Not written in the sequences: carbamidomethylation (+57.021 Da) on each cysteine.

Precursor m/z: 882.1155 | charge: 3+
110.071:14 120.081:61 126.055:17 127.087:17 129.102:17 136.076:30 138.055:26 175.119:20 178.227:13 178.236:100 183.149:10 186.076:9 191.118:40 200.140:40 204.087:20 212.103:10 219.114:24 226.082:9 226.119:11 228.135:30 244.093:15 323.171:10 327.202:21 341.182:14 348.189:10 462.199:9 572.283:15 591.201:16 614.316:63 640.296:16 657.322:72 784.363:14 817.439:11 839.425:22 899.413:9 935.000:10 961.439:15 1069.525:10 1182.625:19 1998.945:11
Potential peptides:
  AFENVTDLQW[Dioxidation]LILDHNLLENSK [very low]
Assigned peaks:
110.071,H immonium
120.081,F immonium
129.102,y1-18
191.118,a2
219.114,b2
348.189,y3
462.199,b4
817.439,y7
1069.525,y9
1182.625,y10

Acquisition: The biological source of the sample is Homo sapiens. Sample details: material: annulus fibrosus; clinical group: adolescent idiopathic scoliosis (young, non-degenerated); treatment: ex vivo explant culture with heavy arginine and lysine in hypoxia (1% oxygen); time: 7 days; medium: arginine- and lysine-free alpha-MEM with 10% dialysed FBS, Arg6 and Lys4. The enzyme used for digestion was trypsin. Fragment spectra were generated by HCD and measured on Orbitrap Fusion Lumos.